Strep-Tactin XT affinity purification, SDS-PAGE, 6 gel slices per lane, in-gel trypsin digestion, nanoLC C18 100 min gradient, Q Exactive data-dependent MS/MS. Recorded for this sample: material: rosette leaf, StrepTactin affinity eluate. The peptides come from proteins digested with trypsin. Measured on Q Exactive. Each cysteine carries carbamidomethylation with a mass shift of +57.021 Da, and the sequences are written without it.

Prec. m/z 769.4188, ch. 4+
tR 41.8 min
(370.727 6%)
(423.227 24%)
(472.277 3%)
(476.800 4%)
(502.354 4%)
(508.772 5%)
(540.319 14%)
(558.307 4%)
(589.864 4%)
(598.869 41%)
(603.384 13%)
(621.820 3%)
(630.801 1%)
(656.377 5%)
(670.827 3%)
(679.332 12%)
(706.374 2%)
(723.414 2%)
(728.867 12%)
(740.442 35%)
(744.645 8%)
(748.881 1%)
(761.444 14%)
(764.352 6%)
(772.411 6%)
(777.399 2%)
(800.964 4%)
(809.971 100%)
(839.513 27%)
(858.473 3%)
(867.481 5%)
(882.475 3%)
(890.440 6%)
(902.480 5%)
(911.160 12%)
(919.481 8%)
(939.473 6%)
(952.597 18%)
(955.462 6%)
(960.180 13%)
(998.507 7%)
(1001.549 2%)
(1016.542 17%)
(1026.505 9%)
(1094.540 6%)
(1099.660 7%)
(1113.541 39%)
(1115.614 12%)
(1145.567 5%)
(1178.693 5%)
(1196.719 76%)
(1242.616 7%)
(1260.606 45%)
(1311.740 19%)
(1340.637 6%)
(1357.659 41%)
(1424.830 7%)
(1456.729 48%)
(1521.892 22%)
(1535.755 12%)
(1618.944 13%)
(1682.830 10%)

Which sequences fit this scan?
VPFSAFRPVNPEDPPLDPFLVHTLTIR
P(correct): 99%

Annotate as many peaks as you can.
603.384 [y5], 740.442 [y6], 370.727 [y6^2], 839.513 [y7], 952.597 [y8], 476.800 [y8^2], 1099.660 [y9], 1196.719 [y10], 598.869 [y10^2], 1311.740 [y11], 656.377 [y11^2], 1424.830 [y12], 1521.892 [y13], 761.444 [y13^2], 1618.944 [y14], 809.971 [y14^2], 540.319 [y14^3], 867.481 [y15^2], 858.473 [y22^3], 911.160 [y24^3], 960.180 [y25^3], 902.480 [b8], 1001.549 [b9], 1115.614 [b10], 558.307 [b10^2], 1456.729 [b13], 728.867 [b13^2], 777.399 [b14^2], 882.475 [b16^2], 723.414 [y6-NH3], 1178.693 [y10-H2O], 589.864 [y10-H2O^2], 800.964 [y14-H2O^2], 1535.755 [b14-H2O], 423.227 [internal DPPL], 706.374 [internal PFSAFR]

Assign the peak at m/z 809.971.
Peak m/z 809.971 -> y14^2: the last 14 residues (PPLDPFLVHTLTIR), charge 2+.

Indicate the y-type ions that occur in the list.
y5, y6, y7, y8, y9, y10, y11, y12, y13, y14, y15, y22, y24 and y25.

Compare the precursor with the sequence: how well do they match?
m/z (calc) = 769.4170; error = +2.3 ppm.